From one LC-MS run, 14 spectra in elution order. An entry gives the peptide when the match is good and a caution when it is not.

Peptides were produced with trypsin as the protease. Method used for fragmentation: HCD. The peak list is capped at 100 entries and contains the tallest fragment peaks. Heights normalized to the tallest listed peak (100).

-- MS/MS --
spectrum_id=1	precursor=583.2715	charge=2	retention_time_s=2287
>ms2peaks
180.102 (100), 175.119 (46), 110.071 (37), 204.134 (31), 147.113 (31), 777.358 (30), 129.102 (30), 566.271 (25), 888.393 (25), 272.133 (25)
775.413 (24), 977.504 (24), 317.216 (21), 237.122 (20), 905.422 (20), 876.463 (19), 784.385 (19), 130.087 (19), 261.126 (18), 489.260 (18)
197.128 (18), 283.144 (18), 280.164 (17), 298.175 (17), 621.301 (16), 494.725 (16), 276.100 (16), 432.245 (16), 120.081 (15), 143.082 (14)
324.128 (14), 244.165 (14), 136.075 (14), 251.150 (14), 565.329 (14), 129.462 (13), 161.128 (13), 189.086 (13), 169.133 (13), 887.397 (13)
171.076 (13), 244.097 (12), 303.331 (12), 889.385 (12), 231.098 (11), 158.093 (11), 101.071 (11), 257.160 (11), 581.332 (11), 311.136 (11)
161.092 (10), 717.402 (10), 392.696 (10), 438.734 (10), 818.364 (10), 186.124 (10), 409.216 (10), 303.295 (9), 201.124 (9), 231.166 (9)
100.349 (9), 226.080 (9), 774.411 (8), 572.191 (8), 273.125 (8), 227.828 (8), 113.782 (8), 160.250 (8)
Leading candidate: IM(ox)QSDEEIGK (low); or IM(ox)QTDEDIGK (low)
The fragments do not clearly separate these candidates.
Explained peaks, assuming the first: {"204.134": "y2+", "147.113": "y1+", "777.358": "y7+", "129.102": "y1-H2O+", "888.393": "y8-NH3+", "317.216": "y3+", "905.422": "y8+", "130.087": "y1-NH3+", "261.126": "b2+", "197.128": "b2-CH4SO+", "887.397": "y8-H2O+", "101.071": "imm Q", "186.124": "y2-H2O+"}

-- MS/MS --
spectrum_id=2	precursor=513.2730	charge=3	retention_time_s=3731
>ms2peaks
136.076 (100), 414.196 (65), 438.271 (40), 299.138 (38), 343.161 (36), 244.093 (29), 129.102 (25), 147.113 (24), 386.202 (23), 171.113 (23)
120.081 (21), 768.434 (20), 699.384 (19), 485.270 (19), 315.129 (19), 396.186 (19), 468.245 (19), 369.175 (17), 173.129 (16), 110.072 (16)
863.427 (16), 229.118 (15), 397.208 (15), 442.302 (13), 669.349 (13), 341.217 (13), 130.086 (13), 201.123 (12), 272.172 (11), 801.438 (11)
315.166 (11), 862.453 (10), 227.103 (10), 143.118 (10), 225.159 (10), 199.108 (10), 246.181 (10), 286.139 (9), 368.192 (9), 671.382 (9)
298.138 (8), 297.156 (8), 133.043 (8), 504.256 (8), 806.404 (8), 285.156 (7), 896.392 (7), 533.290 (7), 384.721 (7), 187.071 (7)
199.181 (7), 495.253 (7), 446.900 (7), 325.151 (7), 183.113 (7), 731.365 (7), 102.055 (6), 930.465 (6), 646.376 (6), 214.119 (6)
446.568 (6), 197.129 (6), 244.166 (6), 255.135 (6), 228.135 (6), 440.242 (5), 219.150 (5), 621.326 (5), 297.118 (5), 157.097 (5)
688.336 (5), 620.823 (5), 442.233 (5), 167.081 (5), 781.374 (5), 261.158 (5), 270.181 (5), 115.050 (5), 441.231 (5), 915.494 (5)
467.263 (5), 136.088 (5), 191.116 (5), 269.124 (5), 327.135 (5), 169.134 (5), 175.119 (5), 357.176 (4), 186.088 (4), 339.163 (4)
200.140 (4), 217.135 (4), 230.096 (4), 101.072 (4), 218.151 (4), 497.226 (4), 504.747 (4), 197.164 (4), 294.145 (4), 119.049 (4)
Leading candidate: LSPSTHNMEVPVVK (high)
Modifications: none; Calculated mass: 1536.7970 Da; Matched intensity: 18%; Cleavage: one end was not made by the enzyme
Explained peaks: {"129.102": "y1-H2O+", "147.113": "y1+", "468.245": "b5-H2O+", "173.129": "y3++", "110.072": "imm H", "442.302": "y4+", "669.349": "y12++", "130.086": "y1-NH3+", "201.123": "b2+", "246.181": "y2+", "446.900": "y12+++ iso1", "183.113": "b2-H2O+", "102.055": "imm E", "446.568": "y12+++", "621.326": "y11++ iso1", "620.823": "y11++", "270.181": "a3+", "915.494": "y8+"}

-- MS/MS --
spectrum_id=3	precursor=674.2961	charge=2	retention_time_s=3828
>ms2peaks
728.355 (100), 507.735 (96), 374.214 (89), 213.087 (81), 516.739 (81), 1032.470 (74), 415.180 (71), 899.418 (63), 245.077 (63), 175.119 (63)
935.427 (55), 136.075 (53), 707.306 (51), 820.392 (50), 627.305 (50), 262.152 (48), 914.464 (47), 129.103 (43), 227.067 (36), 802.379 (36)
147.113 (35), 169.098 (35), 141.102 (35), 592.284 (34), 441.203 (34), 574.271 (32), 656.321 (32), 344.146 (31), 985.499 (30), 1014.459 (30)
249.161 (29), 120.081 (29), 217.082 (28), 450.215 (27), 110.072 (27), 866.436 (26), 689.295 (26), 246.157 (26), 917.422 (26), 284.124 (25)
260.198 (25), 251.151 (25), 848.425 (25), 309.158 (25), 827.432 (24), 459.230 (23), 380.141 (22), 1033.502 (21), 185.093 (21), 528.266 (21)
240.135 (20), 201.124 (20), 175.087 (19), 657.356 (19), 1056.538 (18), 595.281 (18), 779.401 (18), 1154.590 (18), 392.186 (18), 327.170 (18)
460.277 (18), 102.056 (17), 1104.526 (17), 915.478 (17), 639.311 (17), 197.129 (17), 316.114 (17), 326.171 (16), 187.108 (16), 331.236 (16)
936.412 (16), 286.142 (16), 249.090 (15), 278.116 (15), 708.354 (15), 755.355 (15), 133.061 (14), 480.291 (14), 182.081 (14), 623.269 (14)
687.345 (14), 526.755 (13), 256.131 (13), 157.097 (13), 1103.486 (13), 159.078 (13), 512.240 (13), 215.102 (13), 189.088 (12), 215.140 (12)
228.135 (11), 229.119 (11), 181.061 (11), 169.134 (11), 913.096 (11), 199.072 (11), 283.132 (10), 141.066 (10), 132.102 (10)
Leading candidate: EDAPDLDW(diox)GAAR (high)
Modifications: dioxidation on W8; Calculated mass: 1346.5739 Da; Matched intensity: 35%
Explained peaks: {"507.735": "y9-H2O++", "374.214": "y4+", "516.739": "y9++", "1032.470": "y9+", "245.077": "b2+", "175.119": "y1+", "935.427": "y8+", "707.306": "y6+", "820.392": "y7+", "227.067": "b2-H2O+", "802.379": "y7-H2O+", "592.284": "y5+", "344.146": "internal DLD", "1014.459": "y9-H2O+", "217.082": "a2+", "689.295": "y6-H2O+", "246.157": "y2+", "917.422": "y8-H2O+", "284.124": "internal DAP", "102.056": "a1+", "316.114": "b3+", "326.171": "internal PDL", "623.269": "b6-H2O+"}

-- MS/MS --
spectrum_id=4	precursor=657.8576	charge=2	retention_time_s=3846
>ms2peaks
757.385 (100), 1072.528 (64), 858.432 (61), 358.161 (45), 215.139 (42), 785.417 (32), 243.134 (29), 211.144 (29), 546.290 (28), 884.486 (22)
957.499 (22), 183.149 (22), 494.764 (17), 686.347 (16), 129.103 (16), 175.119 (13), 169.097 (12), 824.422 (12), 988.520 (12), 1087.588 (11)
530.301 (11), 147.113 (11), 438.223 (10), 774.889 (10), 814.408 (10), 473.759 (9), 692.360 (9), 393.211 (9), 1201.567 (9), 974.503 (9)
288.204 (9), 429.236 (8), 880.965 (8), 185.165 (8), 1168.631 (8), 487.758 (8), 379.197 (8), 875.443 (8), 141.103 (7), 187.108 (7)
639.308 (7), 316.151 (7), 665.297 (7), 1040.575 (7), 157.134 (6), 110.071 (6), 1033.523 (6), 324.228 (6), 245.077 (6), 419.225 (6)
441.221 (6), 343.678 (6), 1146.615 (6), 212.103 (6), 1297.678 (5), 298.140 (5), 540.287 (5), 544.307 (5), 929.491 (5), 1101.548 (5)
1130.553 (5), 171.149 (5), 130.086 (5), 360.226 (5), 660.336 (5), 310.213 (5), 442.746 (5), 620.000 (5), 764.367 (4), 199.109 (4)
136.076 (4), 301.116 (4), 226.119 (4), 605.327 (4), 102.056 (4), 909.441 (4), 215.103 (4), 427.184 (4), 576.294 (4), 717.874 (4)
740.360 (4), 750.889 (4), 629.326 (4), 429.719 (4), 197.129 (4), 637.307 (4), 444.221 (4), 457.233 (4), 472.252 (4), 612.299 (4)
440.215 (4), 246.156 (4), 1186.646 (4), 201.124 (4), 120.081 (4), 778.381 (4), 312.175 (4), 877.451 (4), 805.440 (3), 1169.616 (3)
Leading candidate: PALNNLSSVTGNK (high)
Modifications: none; Calculated mass: 1313.6939 Da; Matched intensity: 9%
Explained peaks: {"129.103": "y1-H2O+", "169.097": "b2+", "147.113": "y1+", "692.360": "y7+", "379.197": "b4-NH3+", "141.103": "a2+", "1033.523": "y10+", "419.225": "y4+", "1146.615": "y11+", "130.086": "y1-NH3+", "605.327": "y6+", "805.440": "y8+"}

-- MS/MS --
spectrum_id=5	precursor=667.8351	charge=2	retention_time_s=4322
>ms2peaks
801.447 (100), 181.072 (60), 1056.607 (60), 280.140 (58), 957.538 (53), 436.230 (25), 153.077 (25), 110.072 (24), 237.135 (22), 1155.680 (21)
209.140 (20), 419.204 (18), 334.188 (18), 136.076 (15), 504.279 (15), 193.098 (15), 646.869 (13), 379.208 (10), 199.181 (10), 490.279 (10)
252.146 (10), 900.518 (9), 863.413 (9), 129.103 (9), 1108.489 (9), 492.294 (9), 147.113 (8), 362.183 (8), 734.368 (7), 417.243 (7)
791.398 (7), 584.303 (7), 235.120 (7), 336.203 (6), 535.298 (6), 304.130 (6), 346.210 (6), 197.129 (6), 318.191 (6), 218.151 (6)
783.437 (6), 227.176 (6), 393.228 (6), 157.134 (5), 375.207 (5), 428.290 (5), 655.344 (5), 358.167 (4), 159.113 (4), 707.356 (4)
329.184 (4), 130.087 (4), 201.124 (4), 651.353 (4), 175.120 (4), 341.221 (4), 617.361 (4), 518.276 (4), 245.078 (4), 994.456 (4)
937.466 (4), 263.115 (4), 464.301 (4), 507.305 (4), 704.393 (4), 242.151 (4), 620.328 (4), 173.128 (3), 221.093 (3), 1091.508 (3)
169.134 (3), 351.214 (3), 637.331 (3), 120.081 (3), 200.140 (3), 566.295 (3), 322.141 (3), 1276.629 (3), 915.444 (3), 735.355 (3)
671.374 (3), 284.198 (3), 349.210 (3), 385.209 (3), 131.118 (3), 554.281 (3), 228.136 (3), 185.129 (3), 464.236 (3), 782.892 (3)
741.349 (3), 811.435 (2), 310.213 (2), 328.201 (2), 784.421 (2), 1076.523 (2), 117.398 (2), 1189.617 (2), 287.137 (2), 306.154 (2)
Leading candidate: EVPNYDLSAQAK (high)
Modifications: none; Calculated mass: 1333.6514 Da; Matched intensity: 9%
Explained peaks: {"136.076": "imm Y", "504.279": "y5+", "129.103": "y1-H2O+", "147.113": "y1+", "417.243": "y4+", "346.210": "y3+", "218.151": "y2+", "329.184": "y3-NH3+", "130.087": "y1-NH3+", "201.124": "a2+", "617.361": "y6+", "200.140": "y2-H2O+", "328.201": "y3-H2O+"}

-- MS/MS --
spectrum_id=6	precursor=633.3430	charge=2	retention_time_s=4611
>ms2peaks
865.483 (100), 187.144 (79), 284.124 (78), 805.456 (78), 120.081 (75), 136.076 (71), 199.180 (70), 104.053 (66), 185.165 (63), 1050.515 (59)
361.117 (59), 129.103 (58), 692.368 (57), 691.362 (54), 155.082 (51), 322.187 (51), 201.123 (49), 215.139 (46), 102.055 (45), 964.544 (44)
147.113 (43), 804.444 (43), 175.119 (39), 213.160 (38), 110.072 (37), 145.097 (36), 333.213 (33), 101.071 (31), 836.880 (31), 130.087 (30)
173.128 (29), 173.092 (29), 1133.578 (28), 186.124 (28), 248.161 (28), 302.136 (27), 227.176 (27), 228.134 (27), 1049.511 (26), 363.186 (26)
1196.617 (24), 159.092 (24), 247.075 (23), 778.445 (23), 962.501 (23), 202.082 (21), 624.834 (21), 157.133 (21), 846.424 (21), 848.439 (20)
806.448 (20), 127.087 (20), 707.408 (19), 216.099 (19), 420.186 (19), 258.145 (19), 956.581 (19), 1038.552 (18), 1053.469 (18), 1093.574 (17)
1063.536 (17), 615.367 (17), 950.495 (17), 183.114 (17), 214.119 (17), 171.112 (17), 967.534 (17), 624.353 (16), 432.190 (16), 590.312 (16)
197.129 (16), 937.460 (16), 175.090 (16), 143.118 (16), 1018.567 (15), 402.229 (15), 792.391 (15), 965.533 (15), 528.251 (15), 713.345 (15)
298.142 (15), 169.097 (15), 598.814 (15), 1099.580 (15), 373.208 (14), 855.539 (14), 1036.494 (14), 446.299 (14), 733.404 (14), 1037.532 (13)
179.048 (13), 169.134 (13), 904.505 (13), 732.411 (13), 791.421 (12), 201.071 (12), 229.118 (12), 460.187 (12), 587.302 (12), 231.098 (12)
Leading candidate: ATEVSANFISVK (very high)
Modifications: none; Calculated mass: 1264.6663 Da; Matched intensity: 26%; From protein: AAA family ATPase (CDC48, Q59WG3); Location: 543-554; Cleavage: one end was not made by the enzyme
Explained peaks: {"865.483": "y8+", "284.124": "b3-H2O+", "120.081": "imm F", "129.103": "y1-H2O+", "155.082": "b2-H2O+", "102.055": "imm E", "964.544": "y9+", "147.113": "y1+", "145.097": "a2+", "333.213": "y3+", "130.087": "y1-NH3+", "173.092": "b2+", "302.136": "b3+", "778.445": "y7+", "624.834": "parent-NH3++", "707.408": "y6+", "420.186": "internal SANF", "258.145": "internal VSA", "446.299": "y4+"}

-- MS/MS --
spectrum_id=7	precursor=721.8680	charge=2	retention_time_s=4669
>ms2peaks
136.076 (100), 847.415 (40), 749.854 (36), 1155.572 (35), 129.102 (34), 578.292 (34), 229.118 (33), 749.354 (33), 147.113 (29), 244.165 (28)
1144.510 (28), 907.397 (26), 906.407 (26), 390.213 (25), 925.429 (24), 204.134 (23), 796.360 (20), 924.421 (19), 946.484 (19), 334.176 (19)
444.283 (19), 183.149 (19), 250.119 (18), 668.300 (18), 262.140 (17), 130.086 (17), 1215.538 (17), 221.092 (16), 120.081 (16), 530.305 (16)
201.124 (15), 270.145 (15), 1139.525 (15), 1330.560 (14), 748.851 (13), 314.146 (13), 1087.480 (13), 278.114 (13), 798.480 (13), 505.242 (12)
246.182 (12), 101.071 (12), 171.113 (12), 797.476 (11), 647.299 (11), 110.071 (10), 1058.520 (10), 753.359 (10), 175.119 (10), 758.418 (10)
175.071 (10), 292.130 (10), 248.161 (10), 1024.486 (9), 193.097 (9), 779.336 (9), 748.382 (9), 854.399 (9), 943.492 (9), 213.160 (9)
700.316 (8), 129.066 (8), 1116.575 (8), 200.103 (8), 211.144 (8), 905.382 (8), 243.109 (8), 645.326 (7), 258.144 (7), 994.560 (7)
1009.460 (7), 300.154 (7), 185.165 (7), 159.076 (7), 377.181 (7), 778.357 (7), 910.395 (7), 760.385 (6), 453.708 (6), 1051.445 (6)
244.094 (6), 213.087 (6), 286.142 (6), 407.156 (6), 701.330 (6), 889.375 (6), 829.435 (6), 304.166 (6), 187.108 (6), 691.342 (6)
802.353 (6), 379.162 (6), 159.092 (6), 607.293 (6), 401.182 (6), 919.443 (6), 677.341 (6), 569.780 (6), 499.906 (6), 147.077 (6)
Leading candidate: SSLPDNAIDHFVK (very high)
Modifications: none; Calculated mass: 1441.7201 Da; Matched intensity: 20%; Cleavage: one end was not made by the enzyme
Explained peaks: {"1155.572": "y10+", "129.102": "y1-H2O+", "578.292": "y10++", "147.113": "y1+", "130.086": "y1-NH3+", "120.081": "imm F", "530.305": "y4+", "270.145": "b3-H2O+", "246.182": "y2+", "110.071": "imm H", "1058.520": "y9+", "758.418": "y6+", "175.071": "b2+", "943.492": "y8+", "645.326": "y5+", "569.780": "y10-NH3++", "147.077": "a2+"}

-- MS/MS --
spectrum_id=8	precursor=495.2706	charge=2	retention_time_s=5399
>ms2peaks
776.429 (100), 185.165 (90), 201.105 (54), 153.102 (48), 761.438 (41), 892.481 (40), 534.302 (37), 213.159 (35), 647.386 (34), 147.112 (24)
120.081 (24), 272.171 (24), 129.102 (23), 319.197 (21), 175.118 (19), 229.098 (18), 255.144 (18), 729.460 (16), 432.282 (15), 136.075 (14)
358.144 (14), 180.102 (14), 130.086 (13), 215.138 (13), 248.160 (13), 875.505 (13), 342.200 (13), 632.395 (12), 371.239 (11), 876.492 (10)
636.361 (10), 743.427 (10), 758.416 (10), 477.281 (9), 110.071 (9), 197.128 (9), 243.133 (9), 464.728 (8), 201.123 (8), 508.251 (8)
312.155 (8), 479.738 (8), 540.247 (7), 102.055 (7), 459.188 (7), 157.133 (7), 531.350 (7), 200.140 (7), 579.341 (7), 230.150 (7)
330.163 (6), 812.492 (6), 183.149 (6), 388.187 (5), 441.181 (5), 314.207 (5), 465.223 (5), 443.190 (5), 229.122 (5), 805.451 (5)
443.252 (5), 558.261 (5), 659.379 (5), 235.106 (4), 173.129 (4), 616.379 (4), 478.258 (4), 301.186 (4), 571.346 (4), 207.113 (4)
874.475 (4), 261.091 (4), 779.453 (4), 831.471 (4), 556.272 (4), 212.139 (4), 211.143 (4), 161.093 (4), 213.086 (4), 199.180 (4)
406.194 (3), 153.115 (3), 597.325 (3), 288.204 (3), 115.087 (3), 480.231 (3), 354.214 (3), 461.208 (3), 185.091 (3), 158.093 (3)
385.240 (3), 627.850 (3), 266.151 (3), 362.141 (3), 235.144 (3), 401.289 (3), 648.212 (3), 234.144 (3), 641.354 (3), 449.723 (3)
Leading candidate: PMETVIATK (moderate); or PMETVLATK (very low)
Mass alone cannot separate the I and L versions.
Explained peaks, assuming the first: {"201.105": "a2+", "761.438": "y7+", "892.481": "y8+", "147.112": "y1+", "129.102": "y1-H2O+", "319.197": "y3+", "229.098": "b2+", "432.282": "y4+", "358.144": "b3+", "130.086": "y1-NH3+", "248.160": "y2+", "632.395": "y6+", "743.427": "y7-H2O+", "312.155": "internal ETV-H2O", "540.247": "b5-H2O+", "102.055": "imm E", "459.188": "b4+", "531.350": "y5+", "230.150": "y2-H2O+", "330.163": "internal ETV", "441.181": "b4-H2O+", "314.207": "internal TVI", "443.252": "internal ETVI", "558.261": "b5+", "301.186": "y3-H2O+", "874.475": "y8-H2O+", "461.208": "internal METV"}

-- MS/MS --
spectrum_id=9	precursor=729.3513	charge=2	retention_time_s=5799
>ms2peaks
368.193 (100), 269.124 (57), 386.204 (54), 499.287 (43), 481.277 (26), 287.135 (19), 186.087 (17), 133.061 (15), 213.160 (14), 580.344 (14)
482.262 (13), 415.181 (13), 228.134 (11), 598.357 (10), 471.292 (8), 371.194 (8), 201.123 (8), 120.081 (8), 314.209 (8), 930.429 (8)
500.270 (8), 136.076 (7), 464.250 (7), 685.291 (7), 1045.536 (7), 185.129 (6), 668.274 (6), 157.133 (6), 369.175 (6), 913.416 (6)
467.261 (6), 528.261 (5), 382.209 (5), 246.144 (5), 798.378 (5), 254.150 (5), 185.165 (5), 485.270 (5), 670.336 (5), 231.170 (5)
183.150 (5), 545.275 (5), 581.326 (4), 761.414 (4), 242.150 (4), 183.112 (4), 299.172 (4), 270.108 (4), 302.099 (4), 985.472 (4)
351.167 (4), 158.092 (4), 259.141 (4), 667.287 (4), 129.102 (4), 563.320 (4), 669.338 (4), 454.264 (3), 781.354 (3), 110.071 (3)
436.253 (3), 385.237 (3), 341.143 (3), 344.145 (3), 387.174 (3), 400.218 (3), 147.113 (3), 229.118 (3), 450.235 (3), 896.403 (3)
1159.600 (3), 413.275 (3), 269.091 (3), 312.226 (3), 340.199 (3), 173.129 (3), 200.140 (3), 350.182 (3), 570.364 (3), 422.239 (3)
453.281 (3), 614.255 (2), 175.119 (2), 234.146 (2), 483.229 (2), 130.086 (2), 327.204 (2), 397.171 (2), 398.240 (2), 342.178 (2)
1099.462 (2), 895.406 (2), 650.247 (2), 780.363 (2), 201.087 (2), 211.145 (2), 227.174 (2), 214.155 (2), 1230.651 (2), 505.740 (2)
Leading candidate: LADDIPSNSPMAIN (high)
Modifications: none; Calculated mass: 1456.6868 Da; Matched intensity: 13%; Cleavage: one end was not made by the enzyme
Explained peaks: {"133.061": "y1+", "415.181": "b4+", "228.134": "y2-H2O+", "930.429": "y9+", "500.270": "a5+", "185.129": "b2+", "157.133": "a2+", "913.416": "b9+", "528.261": "b5+", "246.144": "y2+", "545.275": "y5+", "299.172": "y3-H2O+", "229.118": "y2-NH3+", "896.403": "b9-NH3+", "397.171": "b4-H2O+", "895.406": "b9-H2O+"}

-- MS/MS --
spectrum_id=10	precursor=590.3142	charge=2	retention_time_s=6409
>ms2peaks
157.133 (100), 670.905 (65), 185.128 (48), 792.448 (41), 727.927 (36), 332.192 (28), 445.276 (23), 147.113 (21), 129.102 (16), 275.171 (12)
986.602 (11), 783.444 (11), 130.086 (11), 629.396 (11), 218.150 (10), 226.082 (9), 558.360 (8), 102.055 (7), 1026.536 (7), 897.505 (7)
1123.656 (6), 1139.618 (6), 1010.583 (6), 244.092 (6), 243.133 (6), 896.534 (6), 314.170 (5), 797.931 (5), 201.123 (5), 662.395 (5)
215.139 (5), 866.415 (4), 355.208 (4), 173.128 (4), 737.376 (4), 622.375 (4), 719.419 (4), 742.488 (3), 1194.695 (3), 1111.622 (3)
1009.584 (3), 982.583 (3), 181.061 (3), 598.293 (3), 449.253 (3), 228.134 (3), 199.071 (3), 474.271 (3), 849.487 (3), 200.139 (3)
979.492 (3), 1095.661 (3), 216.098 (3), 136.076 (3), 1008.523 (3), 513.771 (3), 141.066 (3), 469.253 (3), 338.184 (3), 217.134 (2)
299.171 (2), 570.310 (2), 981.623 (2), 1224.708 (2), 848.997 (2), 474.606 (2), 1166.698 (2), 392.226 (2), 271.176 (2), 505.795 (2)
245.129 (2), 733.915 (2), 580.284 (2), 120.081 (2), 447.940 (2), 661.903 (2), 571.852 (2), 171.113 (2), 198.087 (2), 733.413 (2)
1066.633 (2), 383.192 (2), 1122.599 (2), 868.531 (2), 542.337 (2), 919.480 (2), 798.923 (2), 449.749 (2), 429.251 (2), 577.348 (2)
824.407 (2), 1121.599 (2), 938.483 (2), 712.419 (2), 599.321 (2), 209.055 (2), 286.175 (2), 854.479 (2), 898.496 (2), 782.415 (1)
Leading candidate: SLLEC(cam)VVFGR (very low); or NSNAYGIGALAK with an M+1 precursor (very low)
The fragments do not clearly separate these candidates.
Explained peaks, assuming the first: {"102.055": "imm E", "201.123": "b2+", "866.415": "y7+", "173.128": "a2+", "737.376": "y6+", "979.492": "y8+", "120.081": "imm F", "577.348": "y5+"}

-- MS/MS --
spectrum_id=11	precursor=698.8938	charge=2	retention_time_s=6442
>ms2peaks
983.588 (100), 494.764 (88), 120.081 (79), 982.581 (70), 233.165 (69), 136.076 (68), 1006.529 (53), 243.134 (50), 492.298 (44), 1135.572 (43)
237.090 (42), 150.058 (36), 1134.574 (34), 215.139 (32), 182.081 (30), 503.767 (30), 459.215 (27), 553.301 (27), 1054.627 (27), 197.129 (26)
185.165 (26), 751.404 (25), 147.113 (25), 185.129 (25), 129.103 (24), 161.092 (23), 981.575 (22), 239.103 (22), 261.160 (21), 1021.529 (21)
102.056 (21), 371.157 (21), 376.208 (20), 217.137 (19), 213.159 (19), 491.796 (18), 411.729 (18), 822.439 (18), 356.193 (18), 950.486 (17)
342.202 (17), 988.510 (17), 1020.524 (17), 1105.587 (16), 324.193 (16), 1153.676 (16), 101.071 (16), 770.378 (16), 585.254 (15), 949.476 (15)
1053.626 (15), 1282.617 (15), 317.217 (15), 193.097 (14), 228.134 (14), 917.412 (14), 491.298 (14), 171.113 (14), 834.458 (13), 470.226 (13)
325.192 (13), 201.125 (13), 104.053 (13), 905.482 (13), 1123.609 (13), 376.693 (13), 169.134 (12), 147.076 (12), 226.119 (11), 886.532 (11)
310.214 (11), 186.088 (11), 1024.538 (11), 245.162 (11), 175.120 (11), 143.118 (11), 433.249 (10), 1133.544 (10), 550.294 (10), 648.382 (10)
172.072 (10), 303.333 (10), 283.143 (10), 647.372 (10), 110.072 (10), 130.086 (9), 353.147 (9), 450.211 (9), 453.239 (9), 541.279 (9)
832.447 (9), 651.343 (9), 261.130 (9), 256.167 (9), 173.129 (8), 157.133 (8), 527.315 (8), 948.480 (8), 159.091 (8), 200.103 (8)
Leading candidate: VGAQPNALATTVLAA (high)
Modifications: none; Calculated mass: 1395.7722 Da; Matched intensity: 12%; Cleavage: one end was not made by the enzyme
Explained peaks: {"1006.529": "b11-H2O+", "751.404": "b8+", "129.103": "a2+", "161.092": "y2+", "822.439": "b9+", "356.193": "b4+", "1105.587": "b12-H2O+", "101.071": "imm Q", "228.134": "b3+", "905.482": "b10-H2O+", "1123.609": "b12+", "1024.538": "b11+", "453.239": "b5+", "256.167": "y3-H2O+"}

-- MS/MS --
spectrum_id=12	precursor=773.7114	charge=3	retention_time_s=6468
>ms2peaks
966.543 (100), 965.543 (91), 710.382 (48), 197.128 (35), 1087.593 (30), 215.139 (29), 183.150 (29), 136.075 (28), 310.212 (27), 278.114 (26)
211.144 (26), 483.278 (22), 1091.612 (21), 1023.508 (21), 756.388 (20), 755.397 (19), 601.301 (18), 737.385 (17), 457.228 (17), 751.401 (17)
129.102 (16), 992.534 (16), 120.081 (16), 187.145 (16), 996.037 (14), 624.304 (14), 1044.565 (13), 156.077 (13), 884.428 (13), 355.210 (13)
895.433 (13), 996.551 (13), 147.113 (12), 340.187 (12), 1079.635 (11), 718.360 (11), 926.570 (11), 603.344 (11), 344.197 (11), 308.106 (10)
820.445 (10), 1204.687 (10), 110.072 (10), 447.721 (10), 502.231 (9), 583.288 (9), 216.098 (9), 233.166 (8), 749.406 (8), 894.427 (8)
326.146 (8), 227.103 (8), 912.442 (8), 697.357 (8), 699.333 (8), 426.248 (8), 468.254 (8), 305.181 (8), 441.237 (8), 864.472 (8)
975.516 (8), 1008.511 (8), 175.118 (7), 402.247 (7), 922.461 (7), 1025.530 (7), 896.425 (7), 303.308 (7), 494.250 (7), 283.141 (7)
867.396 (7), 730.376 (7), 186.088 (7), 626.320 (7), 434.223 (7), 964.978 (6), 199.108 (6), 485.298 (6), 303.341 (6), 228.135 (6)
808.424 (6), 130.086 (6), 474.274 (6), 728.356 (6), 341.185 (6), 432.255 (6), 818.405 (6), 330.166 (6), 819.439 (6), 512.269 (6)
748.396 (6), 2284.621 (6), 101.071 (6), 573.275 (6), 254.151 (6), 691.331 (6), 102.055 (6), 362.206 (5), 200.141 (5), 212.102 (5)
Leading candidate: YNLPNGGPAPESVTNAIW(kyn)EASK (low)
Explained peaks: {"136.075": "imm Y", "278.114": "b2+", "1023.508": "y9+", "737.385": "y6+", "129.102": "y1-H2O+", "624.304": "y5+", "884.428": "b9+", "147.113": "y1+", "718.360": "y13++", "305.181": "y3+", "922.461": "y8+", "867.396": "b9-NH3+", "434.223": "y4+", "964.978": "y19++", "808.424": "y7+", "130.086": "y1-NH3+", "512.269": "y9++", "102.055": "imm E"}

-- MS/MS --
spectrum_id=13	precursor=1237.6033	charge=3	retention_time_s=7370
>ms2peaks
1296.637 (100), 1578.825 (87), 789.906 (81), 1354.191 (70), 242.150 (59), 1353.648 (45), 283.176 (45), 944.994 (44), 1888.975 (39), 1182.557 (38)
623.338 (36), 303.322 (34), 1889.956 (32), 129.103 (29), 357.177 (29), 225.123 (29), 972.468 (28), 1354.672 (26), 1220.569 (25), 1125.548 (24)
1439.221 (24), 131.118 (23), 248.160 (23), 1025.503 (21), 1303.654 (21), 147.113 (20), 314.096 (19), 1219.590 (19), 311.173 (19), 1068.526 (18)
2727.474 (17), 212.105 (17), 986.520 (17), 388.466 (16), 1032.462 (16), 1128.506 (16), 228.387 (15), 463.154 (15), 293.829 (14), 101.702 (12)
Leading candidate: IQDSEFNGITELN(deam)LSC(cam)PNVPGKPQVAYDFDLTK (moderate); or IQDSEFN(deam)GITELNLSC(cam)PNVPGKPQVAYDFDLTK (very low)
Too few site-determining ions to place the modification firmly.
Explained peaks, assuming the first: {"1296.637": "y11+", "1578.825": "y14+", "789.906": "y14++", "242.150": "b2+", "283.176": "internal PGK", "944.994": "y17++", "1888.975": "y17+", "623.338": "y5+", "129.103": "y1-H2O+", "357.177": "b3+", "225.123": "b2-NH3+", "972.468": "y8+", "1439.221": "y26++", "248.160": "y2+", "1303.654": "y23++", "147.113": "y1+", "311.173": "internal PNV", "1068.526": "y19++", "212.105": "internal PN"}

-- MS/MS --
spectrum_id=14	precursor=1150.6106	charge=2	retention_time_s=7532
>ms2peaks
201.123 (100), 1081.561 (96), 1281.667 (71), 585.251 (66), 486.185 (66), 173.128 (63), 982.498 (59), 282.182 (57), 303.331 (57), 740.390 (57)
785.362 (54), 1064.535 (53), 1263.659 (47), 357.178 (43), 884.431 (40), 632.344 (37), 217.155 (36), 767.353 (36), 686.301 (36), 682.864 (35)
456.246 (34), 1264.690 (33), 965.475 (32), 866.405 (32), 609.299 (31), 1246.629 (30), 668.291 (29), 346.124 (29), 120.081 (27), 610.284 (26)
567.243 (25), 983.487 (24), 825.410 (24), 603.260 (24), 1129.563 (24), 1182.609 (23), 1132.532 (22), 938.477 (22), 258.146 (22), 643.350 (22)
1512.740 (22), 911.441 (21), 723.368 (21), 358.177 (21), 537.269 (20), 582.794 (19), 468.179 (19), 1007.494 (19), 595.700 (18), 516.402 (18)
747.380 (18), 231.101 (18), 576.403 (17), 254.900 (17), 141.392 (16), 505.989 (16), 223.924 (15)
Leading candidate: VEGAVGNLGNAVTVTEDGTVVTVV (high)
Modifications: none; Calculated mass: 2299.1907 Da; Matched intensity: 41%; Cleavage: one end was not made by the enzyme
Explained peaks: {"201.123": "a2+", "1081.561": "b12+", "1281.667": "b14+", "982.498": "b11+", "740.390": "b8+", "1064.535": "b12-NH3+", "1263.659": "b14-H2O+", "357.178": "b4+", "217.155": "y2+", "456.246": "b5+", "965.475": "b11-NH3+", "609.299": "b7-H2O+", "346.124": "internal TED", "610.284": "b7-NH3+", "1182.609": "b13+", "258.146": "a3+", "911.441": "b10+", "723.368": "b8-NH3+"}